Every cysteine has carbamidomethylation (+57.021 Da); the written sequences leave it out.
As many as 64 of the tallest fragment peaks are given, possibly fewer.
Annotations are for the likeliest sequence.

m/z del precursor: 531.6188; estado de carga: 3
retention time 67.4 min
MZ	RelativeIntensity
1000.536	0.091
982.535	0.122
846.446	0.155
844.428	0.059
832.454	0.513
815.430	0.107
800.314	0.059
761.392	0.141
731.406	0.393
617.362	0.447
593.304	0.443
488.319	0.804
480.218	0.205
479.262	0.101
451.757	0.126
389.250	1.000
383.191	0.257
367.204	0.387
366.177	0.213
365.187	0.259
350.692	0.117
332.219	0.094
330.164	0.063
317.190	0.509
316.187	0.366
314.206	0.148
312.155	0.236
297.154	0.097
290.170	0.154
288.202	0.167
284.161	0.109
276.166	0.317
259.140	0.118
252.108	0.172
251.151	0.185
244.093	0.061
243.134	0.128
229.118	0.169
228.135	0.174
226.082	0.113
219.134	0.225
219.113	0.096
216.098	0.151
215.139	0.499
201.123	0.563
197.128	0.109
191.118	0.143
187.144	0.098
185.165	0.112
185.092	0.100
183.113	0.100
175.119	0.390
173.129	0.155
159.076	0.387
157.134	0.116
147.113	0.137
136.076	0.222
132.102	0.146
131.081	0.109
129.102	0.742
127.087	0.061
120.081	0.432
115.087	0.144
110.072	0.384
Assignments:
175.12: y1+
276.17: y2+
389.25: y3+
488.32: y4+
617.36: y5+
731.41: y6+
832.45: y7+
1000.54: y9+
229.12: b2+
479.26: b4+
593.30: b5+
297.15: b5++
761.39: b7+
259.14: y2-NH3+
815.43: y7-NH3+
982.54: y9-H2O+
844.43: b8-H2O+
201.12: a2+
314.21: a3+
187.14: int(IT-CO)
197.13: int(IT-H2O)
215.14: int(IT)
216.10: int(TN)
226.08: int(NE-H2O)
244.09: int(NE)
251.15: int(LH)
252.11: int(HN)
366.18: int(DLH)
480.22: int(DLHN)
110.07: imm. H
Suggested sequence: IDLHNPATNEVITR 0.99
Error: +1.7 ppm | Matched intensity: 55% | Protein: methylmalonate-semialdehyde dehydrogenase (CoA acylating) (NEMVEDRAFT_v1g177644, A7RGP1) | Location: 53-66 | Precursor neutral mass: 1591.835 Da | Residues the ladder does not order: I1-D2, L3-H4, P6-A7

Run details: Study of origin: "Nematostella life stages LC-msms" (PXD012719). The sample is from Nematostella vectensis. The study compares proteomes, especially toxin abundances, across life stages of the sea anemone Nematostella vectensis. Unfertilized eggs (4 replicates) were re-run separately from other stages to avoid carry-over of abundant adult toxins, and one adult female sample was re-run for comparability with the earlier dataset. Proteins were digested with trypsin. Acquired on Q Exactive with HCD.